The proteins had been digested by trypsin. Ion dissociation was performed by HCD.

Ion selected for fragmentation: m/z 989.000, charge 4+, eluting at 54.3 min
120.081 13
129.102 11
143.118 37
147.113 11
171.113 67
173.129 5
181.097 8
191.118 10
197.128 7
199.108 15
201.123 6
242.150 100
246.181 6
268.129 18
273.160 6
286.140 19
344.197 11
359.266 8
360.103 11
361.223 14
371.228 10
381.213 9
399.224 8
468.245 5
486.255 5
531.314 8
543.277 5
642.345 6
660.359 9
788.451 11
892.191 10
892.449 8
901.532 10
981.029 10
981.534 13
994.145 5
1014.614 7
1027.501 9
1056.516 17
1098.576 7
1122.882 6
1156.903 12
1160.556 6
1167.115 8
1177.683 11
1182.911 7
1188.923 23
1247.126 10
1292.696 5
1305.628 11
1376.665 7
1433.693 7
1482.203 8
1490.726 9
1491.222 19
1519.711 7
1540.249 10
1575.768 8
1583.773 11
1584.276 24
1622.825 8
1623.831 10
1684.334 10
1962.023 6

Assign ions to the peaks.
ion	m/z
y1	147.113
y2	246.181
y3	359.266
y5	531.314
y6	660.359
y7	788.451
y8	901.532
y9	1014.614
y10	1177.683
y11	1292.696
y14	1623.831
y17	1962.023
y17^2	981.534
y19^2	1098.576
y20^2	1167.115
y21^2	1247.126
y23^2	1376.665
y24^2	1433.693
y25^2	1490.726
y25^3	994.145
y26^2	1540.249
y27^2	1583.773
y29^3	1122.882
y31^3	1188.923
b2	171.113
b3	242.150
b31^3	1160.556
y1-H2O	129.102
y6-H2O	642.345
y25-NH3^2	1482.203
a2	143.118
SI-CO internal	173.129
PT-H2O internal	181.097
PT internal	199.108
SI internal	201.123
PTS-H2O internal	268.129
PTS internal	286.140
DQ[Deamidated]D internal	360.103
LKE internal	371.228
PTSI internal	399.224
PTSIS internal	486.255
Imm-F	120.081
y25^2 13C	1491.222
y27^2 13C	1584.276

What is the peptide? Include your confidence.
{"GIAFPTSISVNNC[Carbamidomethyl]VC[Carbamidomethyl]HFSPLKSDQ[Deamidated]DYILKEGDLVK": "90%"}

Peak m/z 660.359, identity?
It is y6 at m/z 660.359: the last 6 residues (EGDLVK), charge 1+.

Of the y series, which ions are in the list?
y1, y2, y3, y5, y6, y7, y8, y9, y10, y11, y14, y17, y19, y20, y21, y23, y24, y25, y26, y27, y29 and y31.